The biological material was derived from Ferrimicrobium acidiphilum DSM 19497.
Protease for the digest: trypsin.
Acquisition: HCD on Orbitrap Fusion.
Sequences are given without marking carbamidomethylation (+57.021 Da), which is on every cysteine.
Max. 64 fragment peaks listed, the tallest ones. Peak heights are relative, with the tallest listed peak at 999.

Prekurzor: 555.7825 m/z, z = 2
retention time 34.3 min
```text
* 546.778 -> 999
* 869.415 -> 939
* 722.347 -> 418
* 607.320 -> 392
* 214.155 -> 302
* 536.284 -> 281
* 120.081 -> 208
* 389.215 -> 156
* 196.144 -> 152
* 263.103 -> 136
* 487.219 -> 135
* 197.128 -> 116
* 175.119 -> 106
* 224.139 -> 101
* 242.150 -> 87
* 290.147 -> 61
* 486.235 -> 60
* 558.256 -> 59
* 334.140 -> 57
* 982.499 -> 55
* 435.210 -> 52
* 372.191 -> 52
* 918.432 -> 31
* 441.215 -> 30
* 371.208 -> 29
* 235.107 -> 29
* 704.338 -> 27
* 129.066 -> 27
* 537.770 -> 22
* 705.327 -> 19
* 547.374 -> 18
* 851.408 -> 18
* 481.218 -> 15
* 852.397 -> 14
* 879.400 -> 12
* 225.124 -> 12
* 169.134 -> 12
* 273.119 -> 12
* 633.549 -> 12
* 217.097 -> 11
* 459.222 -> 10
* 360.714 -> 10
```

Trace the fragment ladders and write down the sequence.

Precursor record: m/z 555.7825 | charge 2+ | neutral mass 1109.550 Da.

y ladder, read from the C-terminal end, beginning with water plus a proton (19.018):
y1 175.119: +156.101 = R
y2 290.147: +115.028 = D
y4 536.284: +246.137 = a gap that may be F + V (this step gives no order)
y5 607.320: +71.036 = A
y7 869.415: +262.095 = a gap that may be D + F, or M + M (this step gives no order)
y8 982.499: +113.084 = L/I
The whole peptide (MH+) lies 128.06 above the last y ion, matching Q

From a start of one proton (1.007), the b ions read from the N-terminal end:
b2 242.150: +241.143 = a gap that may be L/I + Q (this step gives no order)
b3 389.215: +147.065 = F
b? 722.347: +333.132 = a gap that may be F + W, or M(+15.99) + W (this step gives no order)
Gap from the last b ion to MH+ - H2O: 370.20 = a gap (residues unknown)

The complement of y 607.320 lies 115.03 from b 389.215: D
The complement of y 536.284 lies 147.07 from b 722.347: F
The complement of y 290.147 lies 99.07 from b 722.347: V

QIFDAFVDR, calculated mass 1109.551 Da, is the peptide that was matched. Note that the steps do not separate L from I.

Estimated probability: 0.99
Fragment matches: imm F (120.081); y1 (175.119); a2 (214.155); b2-H2O (224.139); b2-NH3 (225.124); internal FD-CO (235.107); b2 (242.150); internal FD (263.103); y2-NH3 (273.119); y2 (290.147); internal FDA (334.140); b3-H2O (371.208); b3-NH3 (372.191); b3 (389.215); y7^2 (435.210); b4-H2O (486.235); b4-NH3 (487.219); y4 (536.284); parent-H2O^2 (546.778); b5-NH3 (558.256); y5 (607.320); b6-H2O (704.338); b6-NH3 (705.327); b6 (722.347); y7-H2O (851.408); y7-NH3 (852.397); y7 (869.415); b8-H2O (918.432); y8 (982.499)